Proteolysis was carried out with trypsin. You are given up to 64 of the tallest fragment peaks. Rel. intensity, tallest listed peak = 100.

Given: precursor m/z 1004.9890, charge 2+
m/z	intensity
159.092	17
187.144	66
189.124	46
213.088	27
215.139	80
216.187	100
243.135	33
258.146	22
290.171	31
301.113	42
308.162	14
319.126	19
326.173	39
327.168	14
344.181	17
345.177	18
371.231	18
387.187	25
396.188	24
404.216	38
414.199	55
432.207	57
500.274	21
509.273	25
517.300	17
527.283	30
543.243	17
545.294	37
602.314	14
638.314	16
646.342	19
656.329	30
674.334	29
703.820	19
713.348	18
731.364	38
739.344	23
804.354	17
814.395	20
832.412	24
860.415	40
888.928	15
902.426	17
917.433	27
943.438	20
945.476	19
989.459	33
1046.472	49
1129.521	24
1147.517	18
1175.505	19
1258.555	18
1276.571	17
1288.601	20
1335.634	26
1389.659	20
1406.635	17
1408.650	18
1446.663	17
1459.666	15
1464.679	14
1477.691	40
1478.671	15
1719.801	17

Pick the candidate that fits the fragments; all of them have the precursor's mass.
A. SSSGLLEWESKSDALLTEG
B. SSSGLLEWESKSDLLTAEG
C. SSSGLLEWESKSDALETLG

Selected: C, SSSGLLEWESKSDALETLG.

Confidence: 99%
Labelled peaks: immonium W (159.092) | y2 (189.124) | int(SGL) (258.146) | y3 (290.171) | b4-18 (301.113) | b4 (319.126) | int(LET-18) (326.173) | int(ESK-18) (327.168) | int(LET) (344.181) | int(ESK) (345.177) | int(SGLL) (371.231) | int(SDAL) (387.187) | a5 (404.216) | b5-18 (414.199) | b5 (432.207) | a6 (517.300) | b6-18 (527.283) | b6 (545.294) | a7 (646.342) | b7-18 (656.329) | b7 (674.334) | b13^2 (703.820) | b14^2 (739.344) | b8 (860.415) | b17-17^2 (902.426) | b9 (989.459) | y12 (1335.634) | b13 (1406.635) | y13-18 (1446.663) | b14-18 (1459.666) | y13 (1464.679) | b14 (1477.691) | b16 (1719.801)